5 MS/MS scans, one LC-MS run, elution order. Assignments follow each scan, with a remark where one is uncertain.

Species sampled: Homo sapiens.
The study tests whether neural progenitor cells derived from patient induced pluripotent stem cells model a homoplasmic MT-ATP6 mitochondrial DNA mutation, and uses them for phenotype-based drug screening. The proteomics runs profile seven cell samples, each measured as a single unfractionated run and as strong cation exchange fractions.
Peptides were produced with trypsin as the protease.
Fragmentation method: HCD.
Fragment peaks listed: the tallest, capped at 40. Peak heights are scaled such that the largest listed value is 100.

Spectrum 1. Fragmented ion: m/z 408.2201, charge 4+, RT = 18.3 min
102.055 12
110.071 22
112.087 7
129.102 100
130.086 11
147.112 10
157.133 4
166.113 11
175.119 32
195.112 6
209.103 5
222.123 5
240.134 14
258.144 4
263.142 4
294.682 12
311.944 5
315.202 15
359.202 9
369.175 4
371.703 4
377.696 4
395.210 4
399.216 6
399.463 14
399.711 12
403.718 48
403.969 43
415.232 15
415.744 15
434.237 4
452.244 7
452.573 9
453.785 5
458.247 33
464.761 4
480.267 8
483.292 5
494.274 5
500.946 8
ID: EKERQEIEKERR
Match probability: 0.90
Theoretical neutral mass: 1628.8594 Da
Matched intensity: 52%
Backbone bonds with an ion: 9 of 11
Fragment ions: 403.718 -> prec-18(4+) | 403.969 -> prec-18(4+)+i | 458.247 -> y10(3+) | 175.119 -> y1 | 415.232 -> y9(3+) | 415.744 -> y6(2+) | 240.134 -> b2-18 | 102.055 -> a1 | 294.682 -> y4(2+) | 166.113 -> y2(2+) | 359.202 -> y5(2+) | 500.946 -> y11(3+) | 480.267 -> y7(2+) | 112.087 -> imm(R-17) | 222.123 -> y3-17(2+) | 263.142 -> b4-18(2+) | 258.144 -> b2 | 369.175 -> b3-18

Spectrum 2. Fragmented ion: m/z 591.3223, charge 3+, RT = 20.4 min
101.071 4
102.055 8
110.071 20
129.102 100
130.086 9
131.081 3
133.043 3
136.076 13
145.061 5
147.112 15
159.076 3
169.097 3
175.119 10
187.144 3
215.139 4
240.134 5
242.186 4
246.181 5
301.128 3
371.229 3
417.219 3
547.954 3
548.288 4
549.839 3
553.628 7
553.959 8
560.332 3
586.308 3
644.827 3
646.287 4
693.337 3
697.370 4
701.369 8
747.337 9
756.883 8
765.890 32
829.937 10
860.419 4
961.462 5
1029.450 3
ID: IKELEQEREDQKVK
Match probability: 0.90
Theoretical neutral mass: 1770.9476 Da
Matched intensity: 64%
Backbone bonds with an ion: 6 of 13
Fragment ions: 129.102 -> y1-18 | 765.890 -> y12(2+) | 147.112 -> y1 | 829.937 -> y13(2+) | 130.086 -> y1-17 | 553.959 -> y13(3+)+i | 756.883 -> y12-18(2+) | 701.369 -> y11(2+) | 102.055 -> imm(E) | 553.628 -> y13(3+) | 246.181 -> y2 | 101.071 -> imm(Q) | 242.186 -> b2 | 644.827 -> y10(2+) | 371.229 -> b3

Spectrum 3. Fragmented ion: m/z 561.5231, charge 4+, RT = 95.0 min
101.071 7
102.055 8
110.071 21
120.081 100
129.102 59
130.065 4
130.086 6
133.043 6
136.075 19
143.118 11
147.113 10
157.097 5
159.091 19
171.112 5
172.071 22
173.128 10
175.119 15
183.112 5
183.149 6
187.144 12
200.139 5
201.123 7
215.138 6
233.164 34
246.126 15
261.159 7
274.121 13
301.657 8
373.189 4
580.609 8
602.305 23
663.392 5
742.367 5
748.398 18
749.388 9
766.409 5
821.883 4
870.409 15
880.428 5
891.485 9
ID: FLGNAPC[Carbamidomethyl]GHYTFKFPQAMR with an M+1 precursor
Match probability: 0.90
Theoretical neutral mass: 2241.0612 Da
Matched intensity: 56%
Backbone bonds with an ion: 5 of 18
Fragment ions: 120.081 -> imm(F) | 233.164 -> a2 | 602.305 -> y5 | 172.071 -> int(GN) | 110.071 -> imm(H) | 136.075 -> imm(Y) | 175.119 -> y1 | 870.409 -> y14(2+) | 143.118 -> int(LG-28) | 580.609 -> y14(3+) | 301.657 -> y5(2+) | 261.159 -> b2 | 101.071 -> imm(Q) | 133.043 -> imm(C(cam)) | 171.112 -> int(LG) | 373.189 -> int(FPQ) | 821.883 -> y13(2+)

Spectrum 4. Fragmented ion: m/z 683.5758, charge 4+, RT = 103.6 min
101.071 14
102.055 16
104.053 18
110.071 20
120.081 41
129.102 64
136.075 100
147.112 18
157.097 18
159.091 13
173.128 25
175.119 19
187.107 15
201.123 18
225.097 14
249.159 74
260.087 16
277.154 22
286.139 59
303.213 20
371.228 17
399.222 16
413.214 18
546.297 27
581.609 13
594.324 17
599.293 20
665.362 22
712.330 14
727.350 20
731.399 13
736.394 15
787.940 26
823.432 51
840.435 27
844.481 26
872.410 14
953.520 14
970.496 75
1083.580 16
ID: YIYKGFESPSDN[Deamidated]SSAMLLQWHEK
Match probability: 0.50
Close rivals: YIYKGFESPSDNSSAMLLQWHEK with an M+1 precursor (prob. 0.40)
Fragment ions, taking the likeliest candidate: 136.075 -> imm(Y) | 249.159 -> a2 | 129.102 -> y1-18 | 120.081 -> imm(F) | 840.435 -> y6 | 277.154 -> b2 | 110.071 -> imm(H) | 727.350 -> y5 | 599.293 -> y4 | 147.112 -> y1 | 104.053 -> imm(M) | 413.214 -> y3 | 102.055 -> imm(E) | 953.520 -> y7 | 101.071 -> imm(Q) | 872.410 -> y15(2+) | 159.091 -> imm(W)

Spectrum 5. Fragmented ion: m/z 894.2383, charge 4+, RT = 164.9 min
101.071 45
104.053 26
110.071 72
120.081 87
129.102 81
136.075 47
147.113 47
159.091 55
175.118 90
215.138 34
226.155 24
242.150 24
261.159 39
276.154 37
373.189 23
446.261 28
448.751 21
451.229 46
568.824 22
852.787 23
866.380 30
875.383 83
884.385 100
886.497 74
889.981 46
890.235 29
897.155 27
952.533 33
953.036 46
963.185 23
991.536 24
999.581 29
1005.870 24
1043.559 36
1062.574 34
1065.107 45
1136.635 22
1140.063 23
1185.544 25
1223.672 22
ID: VRGNLENLFLQC[Carbamidomethyl]PKPTLQQISHIAQQLGLEK with an M+1 precursor
Match probability: 0.60
Close rivals: VRGNLENLFLQ[Deamidated]C[Carbamidomethyl]PKPTLQQISHIAQQLGLEK (prob. 0.25)
Fragment ions, taking the likeliest candidate: 120.081 -> b2-17(2+) | 129.102 -> y1-18 | 886.497 -> y8 | 110.071 -> imm(H) | 147.113 -> y1 | 953.036 -> y17(2+)+i | 1065.107 -> y19(2+) | 101.071 -> imm(Q) | 276.154 -> y2 | 1043.559 -> b9 | 952.533 -> y17(2+) | 999.581 -> y9 | 446.261 -> y4 | 568.824 -> y10(2+) | 1223.672 -> y11 | 1136.635 -> y10 | 448.751 -> b8(2+)